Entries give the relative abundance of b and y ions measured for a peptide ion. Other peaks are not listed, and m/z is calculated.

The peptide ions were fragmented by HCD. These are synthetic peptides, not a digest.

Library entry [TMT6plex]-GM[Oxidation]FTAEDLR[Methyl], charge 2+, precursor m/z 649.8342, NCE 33
[1110.534,1] <b8>
[997.450,16] <b7>
[882.423,1] <b6>
[865.441,1] <y7>
[682.343,1] <b4>
[581.295,1] <b3>
[434.227,1] <b2>
[417.246,2] <y3>
[302.219,100] <y2>
[287.192,2] <b1>
[189.135,8] <y1>

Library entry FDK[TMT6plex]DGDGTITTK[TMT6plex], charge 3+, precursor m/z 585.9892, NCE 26
[1178.589,1] <b9>
[1065.505,6] <b8>
[964.457,3] <b7>
[907.436,4] <b6>
[849.524,3] <y6>
[792.503,2] <y5>
[747.432,1] <y10++>
[735.387,5] <b4>
[691.455,24] <y4>
[640.322,5] <b10++>
[620.361,4] <b3>
[589.798,11] <b9++>
[578.371,100] <y3>
[533.256,19] <b8++>
[482.732,2] <b7++>
[477.323,37] <y2>
[454.222,7] <b6++>
[376.276,19] <y1>
[368.197,1] <b4++>
[346.231,3] <y4++>
[289.689,2] <y3++>
[263.103,1] <b2>

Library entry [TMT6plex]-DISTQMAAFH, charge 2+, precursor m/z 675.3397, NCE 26
[1194.603,43] <b9>
[1047.534,48] <b8>
[1005.482,2] <y9>
[976.497,20] <b7>
[905.460,11] <b6>
[892.398,2] <y8>
[774.419,15] <b5>
[646.361,3] <b4>
[576.260,4] <y5>
[545.313,2] <b3>
[458.281,3] <b2>
[445.219,7] <y4>
[374.182,16] <y3>
[345.197,4] <b1>
[303.145,47] <y2>
[156.077,100] <y1>

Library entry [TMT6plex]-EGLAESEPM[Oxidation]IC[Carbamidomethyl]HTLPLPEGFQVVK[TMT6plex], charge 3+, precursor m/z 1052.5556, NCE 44
[1342.793,5] <y10>
[1189.561,6] <b9>
[1132.656,13] <y8>
[1125.553,24] <b18++>
[1042.525,16] <b8>
[945.473,100] <b7>
[906.561,9] <y6>
[849.540,4] <y5>
[816.430,38] <b6>
[729.398,60] <b5>
[702.471,7] <y4>
[600.355,41] <b4>
[574.413,16] <y3>
[529.318,41] <b3>
[475.344,26] <y2>
[416.234,19] <b2>
[376.276,38] <y1>
[359.213,22] <b1>

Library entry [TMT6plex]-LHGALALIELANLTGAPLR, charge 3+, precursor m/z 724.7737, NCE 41
[1267.737,3] <y12>
[1154.653,9] <y11>
[1147.704,4] <b9>
[1025.610,9] <y10>
[1018.661,4] <b8>
[912.526,18] <y9>
[905.577,24] <b7>
[841.489,17] <y8>
[792.493,48] <b6>
[727.446,8] <y7>
[721.456,24] <b5>
[614.362,23] <y6>
[608.372,46] <b4>
[574.355,6] <b9++>
[537.335,12] <b3>
[513.314,17] <y5>
[509.834,3] <b8++>
[480.313,9] <b2>
[456.293,5] <y4>
[453.292,22] <b7++>
[396.750,100] <b6++>
[385.256,14] <y3>
[361.232,90] <b5++>
[343.254,8] <b1>
[304.690,72] <b4++>
[269.171,31] <b3++>
[240.660,9] <b2++>
[175.119,18] <y1>

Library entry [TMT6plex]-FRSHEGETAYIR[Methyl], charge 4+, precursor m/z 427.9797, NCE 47
[637.367,6] <y5>
[620.372,11] <b3>
[536.772,12] <b7++>
[536.319,16] <y4>
[533.340,5] <b2>
[472.251,24] <b6++>
[465.282,54] <y3>
[443.740,31] <b5++>
[379.219,40] <b4++>
[377.239,5] <b1>
[315.170,7] <b6+++>
[310.690,10] <b3++>
[302.219,63] <y2>
[267.173,18] <b2++>
[253.148,5] <b4+++>
[189.135,100] <y1>

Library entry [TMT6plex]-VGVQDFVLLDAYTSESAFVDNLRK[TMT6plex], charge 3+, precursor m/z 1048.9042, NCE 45
[1595.859,2] <y12>
[1494.811,1] <y11>
[1407.779,1] <y10>
[1315.746,2] <b10>
[1278.737,4] <y9>
[1191.705,3] <y8>
[1120.668,2] <y7>
[1087.635,9] <b8>
[974.551,28] <b7>
[973.599,4] <y6>
[875.482,46] <b6>
[874.531,3] <y5>
[759.504,21] <y4>
[728.414,100] <b5>
[645.461,2] <y3>
[613.387,12] <b4>
[532.377,2] <y2>
[485.328,24] <b3>
[386.260,26] <b2>
[380.256,7] <y4++>
[376.276,23] <y1>
[329.239,17] <b1>

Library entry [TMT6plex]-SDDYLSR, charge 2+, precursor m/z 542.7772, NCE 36
[910.436,16] <b6>
[823.404,27] <b5>
[768.352,5] <y6>
[710.319,62] <b4>
[653.325,27] <y5>
[547.256,100] <b3>
[538.298,75] <y4>
[432.229,25] <b2>
[375.235,4] <y3>
[317.202,4] <b1>
[262.151,7] <y2>
[175.119,43] <y1>

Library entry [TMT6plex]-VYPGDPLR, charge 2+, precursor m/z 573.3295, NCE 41
[817.420,5] <y7>
[761.403,43] <b5>
[654.357,5] <y6>
[646.376,5] <b4>
[492.302,28] <b2>
[385.256,100] <y3>
[329.239,35] <b1>
[288.203,2] <y2>
[175.119,42] <y1>